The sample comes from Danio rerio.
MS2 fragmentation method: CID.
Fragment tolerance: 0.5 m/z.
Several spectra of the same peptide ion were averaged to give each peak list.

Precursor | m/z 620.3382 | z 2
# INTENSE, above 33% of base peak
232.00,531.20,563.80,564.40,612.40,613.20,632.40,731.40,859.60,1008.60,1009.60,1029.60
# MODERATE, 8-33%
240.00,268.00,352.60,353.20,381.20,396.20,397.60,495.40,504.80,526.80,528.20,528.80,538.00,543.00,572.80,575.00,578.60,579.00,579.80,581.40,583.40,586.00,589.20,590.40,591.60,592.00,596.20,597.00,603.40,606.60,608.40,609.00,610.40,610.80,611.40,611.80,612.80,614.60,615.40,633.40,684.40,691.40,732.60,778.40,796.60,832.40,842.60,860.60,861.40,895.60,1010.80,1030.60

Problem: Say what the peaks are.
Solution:
232.00  y2
531.20  y5
632.40  y6
731.40  y7
859.60  y8
1029.60  y10
563.80  y11^2+
381.20  b4
608.40  b6
796.60  b8
1008.60  b10
590.40  b6-H2O
691.40  b7-H2O
778.40  b8-H2O
353.20  a4
611.40  precursor-H2O^2+
633.40  y6 13C
732.60  y7 13C
860.60  y8 13C
1009.60  b10 13C
1030.60  y10 13C

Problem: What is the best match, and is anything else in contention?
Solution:
1. LPGIQVTSPDGR	99%